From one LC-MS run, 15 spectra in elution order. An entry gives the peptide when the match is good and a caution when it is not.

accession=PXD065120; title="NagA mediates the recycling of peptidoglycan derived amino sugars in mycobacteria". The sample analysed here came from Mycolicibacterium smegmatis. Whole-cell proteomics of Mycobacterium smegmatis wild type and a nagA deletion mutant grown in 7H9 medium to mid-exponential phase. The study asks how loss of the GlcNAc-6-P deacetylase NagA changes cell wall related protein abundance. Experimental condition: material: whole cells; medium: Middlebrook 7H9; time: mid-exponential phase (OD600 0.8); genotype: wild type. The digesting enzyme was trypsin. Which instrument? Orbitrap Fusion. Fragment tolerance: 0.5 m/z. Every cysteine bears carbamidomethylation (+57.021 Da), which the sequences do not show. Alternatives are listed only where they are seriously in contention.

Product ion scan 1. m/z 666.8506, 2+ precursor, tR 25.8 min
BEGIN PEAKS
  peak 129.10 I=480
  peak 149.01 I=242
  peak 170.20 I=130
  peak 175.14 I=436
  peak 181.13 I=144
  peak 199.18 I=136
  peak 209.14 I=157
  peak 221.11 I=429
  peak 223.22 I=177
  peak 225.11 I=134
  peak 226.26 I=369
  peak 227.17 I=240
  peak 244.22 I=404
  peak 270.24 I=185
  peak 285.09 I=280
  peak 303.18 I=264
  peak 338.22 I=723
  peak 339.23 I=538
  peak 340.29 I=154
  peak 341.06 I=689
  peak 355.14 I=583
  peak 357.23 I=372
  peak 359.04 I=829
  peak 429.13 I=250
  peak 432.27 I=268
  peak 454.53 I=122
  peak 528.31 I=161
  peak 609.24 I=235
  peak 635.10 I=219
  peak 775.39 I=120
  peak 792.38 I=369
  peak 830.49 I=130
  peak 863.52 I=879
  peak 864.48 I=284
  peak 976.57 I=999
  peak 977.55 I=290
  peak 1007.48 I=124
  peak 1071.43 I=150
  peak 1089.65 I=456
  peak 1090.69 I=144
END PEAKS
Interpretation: DKLLANMDEKR, firm, 99%
Species: Mycolicibacterium smegmatis | Residues whose order the peaks leave open: N6-D8
Peak assignments:
m/z 175.14: y1
m/z 303.18: y2
m/z 432.27: y3
m/z 792.38: y6
m/z 863.52: y7
m/z 976.57: y8
m/z 1089.65: y9
m/z 609.24: y10++
m/z 244.22: b2
m/z 357.23: b3
m/z 285.09: y2-H2O
m/z 775.39: y6-NH3
m/z 226.26: b2-H2O
m/z 864.48: y7 isotope
m/z 977.55: y8 isotope
m/z 1090.69: y9 isotope

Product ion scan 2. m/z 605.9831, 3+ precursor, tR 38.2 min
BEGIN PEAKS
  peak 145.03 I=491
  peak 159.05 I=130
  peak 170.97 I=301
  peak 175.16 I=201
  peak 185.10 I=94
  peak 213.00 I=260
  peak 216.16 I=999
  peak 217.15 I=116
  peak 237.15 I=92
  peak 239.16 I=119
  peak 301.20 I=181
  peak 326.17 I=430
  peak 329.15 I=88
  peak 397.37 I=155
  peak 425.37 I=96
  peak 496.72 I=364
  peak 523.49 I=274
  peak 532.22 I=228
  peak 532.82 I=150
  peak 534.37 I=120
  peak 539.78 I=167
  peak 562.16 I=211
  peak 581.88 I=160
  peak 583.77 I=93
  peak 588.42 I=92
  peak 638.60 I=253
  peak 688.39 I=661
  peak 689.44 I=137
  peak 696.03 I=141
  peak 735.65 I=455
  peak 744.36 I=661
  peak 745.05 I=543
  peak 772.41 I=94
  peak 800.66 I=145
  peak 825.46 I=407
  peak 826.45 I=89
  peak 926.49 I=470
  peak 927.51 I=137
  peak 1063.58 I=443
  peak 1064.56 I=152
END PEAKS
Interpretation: SGALPDLVHTHPSETVR, firm, 99%
Species: Mycolicibacterium smegmatis | Residues whose order the peaks leave open: S1-G2, P12-V16
Peak assignments:
m/z 175.16: y1
m/z 688.39: y6
m/z 825.46: y7
m/z 926.49: y8
m/z 1063.58: y9
m/z 532.22: y9++
m/z 581.88: y10++
m/z 638.60: y11++
m/z 696.03: y12++
m/z 744.36: y13++
m/z 534.37: y14+++
m/z 145.03: b2
m/z 216.16: b3
m/z 329.15: b4
m/z 523.49: y9-H2O++
m/z 301.20: a4
m/z 496.72: b10++ or y13+++
m/z 689.44: y6 isotope
m/z 826.45: y7 isotope
m/z 927.51: y8 isotope
m/z 1064.56: y9 isotope

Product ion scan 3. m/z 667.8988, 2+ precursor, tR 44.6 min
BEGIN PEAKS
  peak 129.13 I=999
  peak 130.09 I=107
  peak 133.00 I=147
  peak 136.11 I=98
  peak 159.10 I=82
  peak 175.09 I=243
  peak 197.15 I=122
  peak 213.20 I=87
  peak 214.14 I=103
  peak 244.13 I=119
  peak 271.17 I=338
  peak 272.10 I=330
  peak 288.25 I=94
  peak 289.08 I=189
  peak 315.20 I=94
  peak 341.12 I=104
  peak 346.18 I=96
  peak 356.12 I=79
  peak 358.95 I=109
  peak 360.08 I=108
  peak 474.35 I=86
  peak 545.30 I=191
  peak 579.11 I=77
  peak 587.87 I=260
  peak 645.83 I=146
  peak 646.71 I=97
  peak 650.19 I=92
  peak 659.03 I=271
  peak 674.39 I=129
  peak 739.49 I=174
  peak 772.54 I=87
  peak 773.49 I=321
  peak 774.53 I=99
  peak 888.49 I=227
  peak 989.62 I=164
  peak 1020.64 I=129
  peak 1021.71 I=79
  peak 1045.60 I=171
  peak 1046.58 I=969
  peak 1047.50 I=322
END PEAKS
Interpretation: GRTPALPTVLGPR, good, 90%
Species: Mycolicibacterium smegmatis | Residues whose order the peaks leave open: G1-R2, P4-L6, P7-P12
Peak assignments:
m/z 175.09: y1
m/z 739.49: y7
m/z 1020.64: y10
m/z 214.14: b2
m/z 315.20: b3
m/z 197.15: b2-NH3
m/z 579.11: b6-NH3
m/z 989.62: b10-NH3
m/z 1045.60: b11-H2O
m/z 1046.58: b11-NH3
m/z 659.03: prec-H2O++
m/z 1021.71: y10 isotope
m/z 1047.50: b11-NH3 isotope

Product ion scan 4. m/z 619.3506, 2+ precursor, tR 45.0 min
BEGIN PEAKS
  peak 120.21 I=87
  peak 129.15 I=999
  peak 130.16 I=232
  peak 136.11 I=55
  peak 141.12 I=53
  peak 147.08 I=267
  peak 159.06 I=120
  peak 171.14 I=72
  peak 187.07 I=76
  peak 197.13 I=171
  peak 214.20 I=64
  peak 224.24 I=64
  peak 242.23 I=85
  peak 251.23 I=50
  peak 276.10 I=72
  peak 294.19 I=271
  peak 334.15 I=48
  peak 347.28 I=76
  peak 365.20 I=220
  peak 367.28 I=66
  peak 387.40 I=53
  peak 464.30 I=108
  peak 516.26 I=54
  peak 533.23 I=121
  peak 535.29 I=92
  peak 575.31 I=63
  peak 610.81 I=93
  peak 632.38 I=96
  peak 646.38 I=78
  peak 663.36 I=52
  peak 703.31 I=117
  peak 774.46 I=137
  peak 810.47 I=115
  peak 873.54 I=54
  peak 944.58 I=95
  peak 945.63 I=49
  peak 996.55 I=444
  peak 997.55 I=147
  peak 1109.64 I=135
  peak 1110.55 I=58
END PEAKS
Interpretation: KIGEFQAVAFK, firm, 99%
Species: Mycolicibacterium smegmatis | Residues whose order the peaks leave open: G3-E4
Peak assignments:
m/z 147.08: y1
m/z 294.19: y2
m/z 365.20: y3
m/z 464.30: y4
m/z 535.29: y5
m/z 663.36: y6
m/z 810.47: y7
m/z 996.55: y9
m/z 1109.64: y10
m/z 242.23: b2
m/z 575.31: b5
m/z 703.31: b6
m/z 774.46: b7
m/z 873.54: b8
m/z 944.58: b9
m/z 129.15: y1-H2O
m/z 276.10: y2-H2O
m/z 347.28: y3-H2O
m/z 646.38: y6-NH3
m/z 224.24: b2-H2O
m/z 214.20: a2
m/z 120.21: imm F
m/z 945.63: b9 isotope
m/z 997.55: y9 isotope
m/z 1110.55: y10 isotope

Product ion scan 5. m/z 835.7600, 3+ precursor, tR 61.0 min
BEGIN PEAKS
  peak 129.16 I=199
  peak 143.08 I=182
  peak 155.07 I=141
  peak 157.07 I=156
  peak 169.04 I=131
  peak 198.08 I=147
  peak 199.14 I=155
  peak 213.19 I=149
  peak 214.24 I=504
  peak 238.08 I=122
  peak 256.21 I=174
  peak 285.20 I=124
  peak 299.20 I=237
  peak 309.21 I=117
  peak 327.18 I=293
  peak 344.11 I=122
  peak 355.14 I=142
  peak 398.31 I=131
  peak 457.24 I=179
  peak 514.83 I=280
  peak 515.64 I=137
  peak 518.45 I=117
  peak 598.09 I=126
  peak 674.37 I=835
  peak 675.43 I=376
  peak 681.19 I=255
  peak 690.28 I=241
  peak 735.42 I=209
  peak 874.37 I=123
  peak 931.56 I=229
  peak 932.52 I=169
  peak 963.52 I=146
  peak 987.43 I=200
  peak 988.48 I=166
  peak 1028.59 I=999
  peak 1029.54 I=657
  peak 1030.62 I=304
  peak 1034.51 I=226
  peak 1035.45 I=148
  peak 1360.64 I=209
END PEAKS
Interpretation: AAALAAEHPTTENTVPGTVPDMLAK, firm, 99%
Species: Mycolicibacterium smegmatis | Residues whose order the peaks leave open: A6-H8, P9-T11, E12-T14, T18-V19, P20-K25
Peak assignments:
m/z 674.37: y6
m/z 874.37: y8
m/z 931.56: y9
m/z 1028.59: y10
m/z 514.83: y10++
m/z 143.08: b2
m/z 214.24: b3
m/z 327.18: b4
m/z 398.31: b5
m/z 735.42: b8
m/z 1034.51: b11
m/z 690.28: b14++
m/z 129.16: y1-H2O
m/z 309.21: b4-H2O
m/z 1360.64: b14-H2O
m/z 299.20: a4
m/z 675.43: y6 isotope
m/z 932.52: y9 isotope
m/z 1029.54: y10 isotope
m/z 1035.45: b11 isotope

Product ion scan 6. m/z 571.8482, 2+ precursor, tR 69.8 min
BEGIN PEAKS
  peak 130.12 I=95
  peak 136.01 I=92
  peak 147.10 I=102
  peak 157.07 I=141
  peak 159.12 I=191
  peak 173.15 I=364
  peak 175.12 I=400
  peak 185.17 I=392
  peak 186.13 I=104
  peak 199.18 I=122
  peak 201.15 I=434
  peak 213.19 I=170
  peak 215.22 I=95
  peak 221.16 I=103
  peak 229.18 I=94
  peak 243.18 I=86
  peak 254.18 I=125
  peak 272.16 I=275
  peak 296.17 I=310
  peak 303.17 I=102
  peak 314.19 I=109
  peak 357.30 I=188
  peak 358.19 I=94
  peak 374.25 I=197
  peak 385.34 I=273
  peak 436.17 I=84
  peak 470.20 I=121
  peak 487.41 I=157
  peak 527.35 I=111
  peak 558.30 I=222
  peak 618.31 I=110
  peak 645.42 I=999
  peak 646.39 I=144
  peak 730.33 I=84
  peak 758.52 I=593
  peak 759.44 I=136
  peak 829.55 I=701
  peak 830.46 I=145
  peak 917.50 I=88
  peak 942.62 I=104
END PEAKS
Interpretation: LSIAISAIAGAR, firm, 99%
Species: Mycolicibacterium smegmatis | Residues whose order the peaks leave open: L1-S2, G10-A11
Peak assignments:
m/z 175.12: y1
m/z 303.17: y3
m/z 374.25: y4
m/z 487.41: y5
m/z 558.30: y6
m/z 645.42: y7
m/z 758.52: y8
m/z 829.55: y9
m/z 942.62: y10
m/z 201.15: b2
m/z 314.19: b3
m/z 385.34: b4
m/z 157.07: y1-H2O
m/z 229.18: y2-NH3
m/z 296.17: b3-H2O
m/z 173.15: a2
m/z 357.30: a4
m/z 646.39: y7 isotope
m/z 759.44: y8 isotope
m/z 830.46: y9 isotope

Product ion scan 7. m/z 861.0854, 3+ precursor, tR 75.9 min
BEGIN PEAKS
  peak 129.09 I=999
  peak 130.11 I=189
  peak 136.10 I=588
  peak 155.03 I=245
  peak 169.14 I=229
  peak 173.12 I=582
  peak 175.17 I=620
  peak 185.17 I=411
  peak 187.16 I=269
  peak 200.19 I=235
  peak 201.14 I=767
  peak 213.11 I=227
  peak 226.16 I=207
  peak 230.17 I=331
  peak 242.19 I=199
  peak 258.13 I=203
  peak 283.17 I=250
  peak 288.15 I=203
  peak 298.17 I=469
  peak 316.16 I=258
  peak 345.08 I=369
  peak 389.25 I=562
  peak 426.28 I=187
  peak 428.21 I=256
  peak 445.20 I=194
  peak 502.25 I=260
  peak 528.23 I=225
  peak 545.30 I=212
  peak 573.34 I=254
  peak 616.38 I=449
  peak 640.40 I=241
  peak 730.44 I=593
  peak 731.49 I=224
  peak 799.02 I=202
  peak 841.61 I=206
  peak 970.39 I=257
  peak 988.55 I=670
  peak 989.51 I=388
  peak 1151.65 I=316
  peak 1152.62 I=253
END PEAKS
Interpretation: AENDDVTLKPAEFYEENNITLR, good, 90%
Species: Mycolicibacterium smegmatis | Residues whose order the peaks leave open: A1-E2, N3-D5, V6-F13
Peak assignments:
m/z 175.17: y1
m/z 288.15: y2
m/z 389.25: y3
m/z 502.25: y4
m/z 616.38: y5
m/z 730.44: y6
m/z 988.55: y8
m/z 1151.65: y9
m/z 201.14: b2
m/z 545.30: b5
m/z 298.17: b3-NH3
m/z 528.23: b5-NH3
m/z 173.12: a2
m/z 136.10: imm Y
m/z 731.49: y6 isotope
m/z 989.51: y8 isotope
m/z 1152.62: y9 isotope

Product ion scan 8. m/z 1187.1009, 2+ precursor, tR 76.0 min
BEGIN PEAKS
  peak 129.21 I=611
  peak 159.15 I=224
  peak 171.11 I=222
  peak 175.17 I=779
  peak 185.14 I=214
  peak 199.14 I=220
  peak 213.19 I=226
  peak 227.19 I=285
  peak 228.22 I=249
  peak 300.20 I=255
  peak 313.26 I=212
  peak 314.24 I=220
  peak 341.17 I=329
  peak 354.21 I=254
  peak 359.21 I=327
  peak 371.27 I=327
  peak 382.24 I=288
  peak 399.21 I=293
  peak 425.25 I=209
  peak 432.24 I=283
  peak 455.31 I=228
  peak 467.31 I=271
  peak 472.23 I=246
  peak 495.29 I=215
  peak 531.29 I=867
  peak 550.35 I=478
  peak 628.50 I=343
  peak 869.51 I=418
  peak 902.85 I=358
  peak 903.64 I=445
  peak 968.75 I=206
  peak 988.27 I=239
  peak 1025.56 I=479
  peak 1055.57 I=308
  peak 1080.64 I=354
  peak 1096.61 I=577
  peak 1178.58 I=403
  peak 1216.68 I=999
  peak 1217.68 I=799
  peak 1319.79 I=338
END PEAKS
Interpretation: GAGNVLGAEQSGHVAGVGFDLYVR, good, 90%
Species: Mycolicibacterium smegmatis | Residues whose order the peaks leave open: G1-A2, G3-N4, L6-G7, A8-V14, G16-V17, G18-D20, L21-V23
Peak assignments:
m/z 175.17: y1
m/z 550.35: y4
m/z 869.51: y7
m/z 1025.56: y9
m/z 1096.61: y10
m/z 902.85: y17++
m/z 988.27: y19++
m/z 129.21: b2
m/z 300.20: b4
m/z 399.21: b5
m/z 382.24: b5-NH3
m/z 495.29: b6-NH3
m/z 371.27: a5

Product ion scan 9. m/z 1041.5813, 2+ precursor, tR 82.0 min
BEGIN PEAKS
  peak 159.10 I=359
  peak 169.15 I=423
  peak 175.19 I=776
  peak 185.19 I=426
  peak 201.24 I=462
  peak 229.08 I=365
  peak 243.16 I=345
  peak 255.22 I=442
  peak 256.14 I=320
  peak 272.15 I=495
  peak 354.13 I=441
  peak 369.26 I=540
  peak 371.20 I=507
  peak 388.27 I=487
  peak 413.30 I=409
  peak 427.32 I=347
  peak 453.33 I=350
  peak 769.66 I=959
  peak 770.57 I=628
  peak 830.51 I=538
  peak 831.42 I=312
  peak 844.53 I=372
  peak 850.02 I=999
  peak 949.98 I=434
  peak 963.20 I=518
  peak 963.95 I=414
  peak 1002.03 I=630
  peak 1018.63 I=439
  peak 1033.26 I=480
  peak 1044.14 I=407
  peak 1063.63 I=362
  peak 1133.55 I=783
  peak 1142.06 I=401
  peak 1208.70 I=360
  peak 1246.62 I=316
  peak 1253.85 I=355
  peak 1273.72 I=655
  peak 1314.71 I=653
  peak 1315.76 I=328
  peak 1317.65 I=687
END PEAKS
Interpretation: SVVTGRDDVVGLDSAIILPR, tentative, 60%; else something unlisted, tentative, 40%
Peak assignments:
m/z 175.19: y1
m/z 272.15: y2
m/z 769.66: y7
m/z 830.51: b8
m/z 169.15: b2-H2O
m/z 369.26: b4-H2O
m/z 159.10: a2
m/z 831.42: b8 isotope

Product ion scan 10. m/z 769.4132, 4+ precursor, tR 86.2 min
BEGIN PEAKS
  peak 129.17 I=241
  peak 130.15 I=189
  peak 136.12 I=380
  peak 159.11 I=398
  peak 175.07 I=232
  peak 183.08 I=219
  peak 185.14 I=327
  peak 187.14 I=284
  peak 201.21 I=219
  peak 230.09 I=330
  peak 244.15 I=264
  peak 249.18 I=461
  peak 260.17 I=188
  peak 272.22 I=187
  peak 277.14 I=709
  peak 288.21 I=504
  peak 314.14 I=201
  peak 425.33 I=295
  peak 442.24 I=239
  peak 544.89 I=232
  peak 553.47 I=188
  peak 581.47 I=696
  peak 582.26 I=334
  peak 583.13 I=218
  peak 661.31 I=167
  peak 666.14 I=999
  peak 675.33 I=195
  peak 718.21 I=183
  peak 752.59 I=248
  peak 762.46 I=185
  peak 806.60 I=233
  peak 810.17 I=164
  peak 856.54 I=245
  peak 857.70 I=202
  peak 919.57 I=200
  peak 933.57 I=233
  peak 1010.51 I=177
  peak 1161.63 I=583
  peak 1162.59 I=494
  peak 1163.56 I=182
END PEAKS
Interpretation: IAELYATDPEFAAAAPLPAVVDAAHKPGLR, good, 90%
Residues whose order the peaks leave open: I1-A2, L4-A6, T7-A14, A15-L17, P18-A19, V20-D22, A23-K26, P27-G28
Peak assignments:
m/z 175.07: y1
m/z 288.21: y2
m/z 442.24: y4
m/z 425.33: y8++
m/z 1162.59: y11
m/z 666.14: y13++
m/z 806.60: y16++
m/z 185.14: b2
m/z 314.14: b3
m/z 661.31: b6
m/z 136.12: imm Y
m/z 1163.56: y11 isotope

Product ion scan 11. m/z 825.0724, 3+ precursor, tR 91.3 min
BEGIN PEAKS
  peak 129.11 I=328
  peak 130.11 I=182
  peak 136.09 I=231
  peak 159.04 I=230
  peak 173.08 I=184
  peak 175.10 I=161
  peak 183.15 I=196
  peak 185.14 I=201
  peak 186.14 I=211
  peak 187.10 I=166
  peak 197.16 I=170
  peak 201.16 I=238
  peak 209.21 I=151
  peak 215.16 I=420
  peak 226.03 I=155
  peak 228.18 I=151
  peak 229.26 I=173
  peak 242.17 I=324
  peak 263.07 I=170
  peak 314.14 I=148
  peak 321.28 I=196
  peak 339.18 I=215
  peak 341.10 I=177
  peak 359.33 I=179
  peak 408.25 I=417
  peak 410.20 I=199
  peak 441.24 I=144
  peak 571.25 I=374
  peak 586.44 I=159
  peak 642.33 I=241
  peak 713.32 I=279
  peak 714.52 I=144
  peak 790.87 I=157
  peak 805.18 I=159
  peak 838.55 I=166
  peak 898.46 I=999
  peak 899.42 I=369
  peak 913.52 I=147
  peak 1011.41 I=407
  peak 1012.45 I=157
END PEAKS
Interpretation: GAIVNMTSVAAFDGQIGQAAYSSSK, good, 90%
Residues whose order the peaks leave open: G1-A2, T7-Q15, G17-Q18, S23-K25
Peak assignments:
m/z 321.28: y3
m/z 408.25: y4
m/z 571.25: y5
m/z 642.33: y6
m/z 713.32: y7
m/z 898.46: y9
m/z 1011.41: y10
m/z 129.11: b2
m/z 242.17: b3
m/z 341.10: b4
m/z 228.18: b5++
m/z 586.44: b6
m/z 136.09: imm Y
m/z 899.42: y9 isotope
m/z 1012.45: y10 isotope

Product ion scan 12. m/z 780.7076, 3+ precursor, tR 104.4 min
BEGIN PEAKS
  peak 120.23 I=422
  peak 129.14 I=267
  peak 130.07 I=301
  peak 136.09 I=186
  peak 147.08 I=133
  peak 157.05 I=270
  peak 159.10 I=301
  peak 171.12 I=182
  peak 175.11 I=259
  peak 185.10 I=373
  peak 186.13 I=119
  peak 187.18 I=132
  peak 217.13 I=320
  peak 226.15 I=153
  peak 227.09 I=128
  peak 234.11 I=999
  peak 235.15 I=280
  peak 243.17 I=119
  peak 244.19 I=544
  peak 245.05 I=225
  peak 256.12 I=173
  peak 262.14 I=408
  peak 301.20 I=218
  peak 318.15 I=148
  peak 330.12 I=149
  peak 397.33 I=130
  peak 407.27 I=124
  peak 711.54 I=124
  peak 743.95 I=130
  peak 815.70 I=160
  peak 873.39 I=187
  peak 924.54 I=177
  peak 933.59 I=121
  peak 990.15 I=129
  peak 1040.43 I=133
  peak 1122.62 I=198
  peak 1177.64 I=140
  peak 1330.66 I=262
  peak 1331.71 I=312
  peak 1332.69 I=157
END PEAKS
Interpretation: NFTSFNWIGFSVFRDDYPK, good, 90%
Residues whose order the peaks leave open: N1-F2, T3-N6, W7-I8, G9-F13, R14-D16
Peak assignments:
m/z 147.08: y1
m/z 244.19: y2
m/z 407.27: y3
m/z 397.33: y6++
m/z 1330.66: y11
m/z 815.70: y13++
m/z 262.14: b2
m/z 711.54: b6
m/z 129.14: y1-H2O
m/z 130.07: y1-NH3
m/z 226.15: y2-H2O
m/z 234.11: a2
m/z 120.23: imm F
m/z 136.09: imm Y
m/z 159.10: imm W

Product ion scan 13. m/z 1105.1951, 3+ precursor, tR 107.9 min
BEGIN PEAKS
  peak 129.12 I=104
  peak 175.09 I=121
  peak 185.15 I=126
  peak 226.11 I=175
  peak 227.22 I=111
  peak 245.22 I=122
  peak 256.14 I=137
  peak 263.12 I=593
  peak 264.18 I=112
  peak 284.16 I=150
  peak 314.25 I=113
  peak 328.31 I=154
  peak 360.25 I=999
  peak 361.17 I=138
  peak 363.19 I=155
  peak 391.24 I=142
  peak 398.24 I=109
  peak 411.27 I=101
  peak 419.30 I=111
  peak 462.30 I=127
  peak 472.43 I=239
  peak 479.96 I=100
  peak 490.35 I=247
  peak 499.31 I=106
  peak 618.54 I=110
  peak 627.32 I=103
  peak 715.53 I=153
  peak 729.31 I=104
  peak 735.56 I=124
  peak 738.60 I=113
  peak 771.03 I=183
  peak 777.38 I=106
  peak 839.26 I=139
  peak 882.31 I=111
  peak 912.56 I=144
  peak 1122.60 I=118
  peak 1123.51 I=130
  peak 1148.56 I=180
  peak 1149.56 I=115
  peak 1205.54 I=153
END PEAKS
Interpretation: ATAFVPQPGPSTSDIAAIAAELGPPSSNSADTDSA, tentative, 60%; else something unlisted, tentative, 40%
Peak assignments:
m/z 1148.56: y12
m/z 1205.54: y13
m/z 391.24: b4
m/z 490.35: b5
m/z 715.53: b7
m/z 735.56: b15++
m/z 226.11: b3-H2O
m/z 462.30: a5
m/z 1149.56: y12 isotope

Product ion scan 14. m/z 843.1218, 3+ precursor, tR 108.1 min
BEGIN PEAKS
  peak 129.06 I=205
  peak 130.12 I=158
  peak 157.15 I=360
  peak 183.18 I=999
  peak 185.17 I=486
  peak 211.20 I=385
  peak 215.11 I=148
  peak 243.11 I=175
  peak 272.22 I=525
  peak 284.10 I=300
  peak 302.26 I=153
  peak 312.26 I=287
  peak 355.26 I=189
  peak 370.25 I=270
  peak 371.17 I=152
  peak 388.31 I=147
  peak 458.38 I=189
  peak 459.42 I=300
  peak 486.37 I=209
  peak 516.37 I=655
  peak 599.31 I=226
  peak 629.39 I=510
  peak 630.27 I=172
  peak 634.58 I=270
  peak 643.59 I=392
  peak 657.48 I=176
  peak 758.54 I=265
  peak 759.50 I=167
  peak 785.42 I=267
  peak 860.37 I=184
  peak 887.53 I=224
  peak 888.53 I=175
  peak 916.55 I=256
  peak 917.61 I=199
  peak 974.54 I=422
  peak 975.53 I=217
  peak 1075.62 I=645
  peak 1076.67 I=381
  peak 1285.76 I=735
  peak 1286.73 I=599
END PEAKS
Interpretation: ALVAMLEGMVAGVPITSEEIGAQLK, firm, 99%
Species: Mycolicibacterium smegmatis | Residues whose order the peaks leave open: A1-L2, E7-G8, V10-V13, P14-I15, Q23-K25
Peak assignments:
m/z 388.31: y3
m/z 459.42: y4
m/z 516.37: y5
m/z 629.39: y6
m/z 758.54: y7
m/z 887.53: y8
m/z 974.54: y9
m/z 1075.62: y10
m/z 1285.76: y12
m/z 643.59: y12++
m/z 185.17: b2
m/z 284.10: b3
m/z 355.26: b4
m/z 486.37: b5
m/z 599.31: b6
m/z 785.42: b8
m/z 916.55: b9
m/z 129.06: y1-H2O
m/z 370.25: y3-H2O
m/z 634.58: y12-H2O++
m/z 157.15: a2
m/z 458.38: a5
m/z 630.27: y6 isotope
m/z 759.50: y7 isotope
m/z 975.53: y9 isotope
m/z 1076.67: y10 isotope
m/z 1286.73: y12 isotope

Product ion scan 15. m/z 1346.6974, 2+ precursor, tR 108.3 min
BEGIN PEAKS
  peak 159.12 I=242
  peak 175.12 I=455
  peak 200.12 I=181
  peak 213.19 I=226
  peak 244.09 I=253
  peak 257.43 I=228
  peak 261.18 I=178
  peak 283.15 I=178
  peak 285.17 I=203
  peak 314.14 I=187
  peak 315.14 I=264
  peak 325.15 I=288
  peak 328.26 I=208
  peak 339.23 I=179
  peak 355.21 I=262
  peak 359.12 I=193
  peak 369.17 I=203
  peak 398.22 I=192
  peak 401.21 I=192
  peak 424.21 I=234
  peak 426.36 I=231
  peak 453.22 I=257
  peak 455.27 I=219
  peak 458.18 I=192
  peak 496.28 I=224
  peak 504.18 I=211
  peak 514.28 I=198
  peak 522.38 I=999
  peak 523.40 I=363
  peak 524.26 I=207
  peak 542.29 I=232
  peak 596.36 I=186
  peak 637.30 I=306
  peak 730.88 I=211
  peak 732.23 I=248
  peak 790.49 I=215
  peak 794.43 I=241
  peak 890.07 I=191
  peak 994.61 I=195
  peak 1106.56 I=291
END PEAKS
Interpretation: AADAGVGILGVCFGGQLLAQTFGGSVAR, tentative, 60%; else something unlisted, tentative, 40%
Peak assignments:
m/z 175.12: y1
m/z 794.43: y8
m/z 1106.56: y11
m/z 542.29: b7
m/z 328.26: y3-NH3
m/z 637.30: b8-H2O
m/z 514.28: a7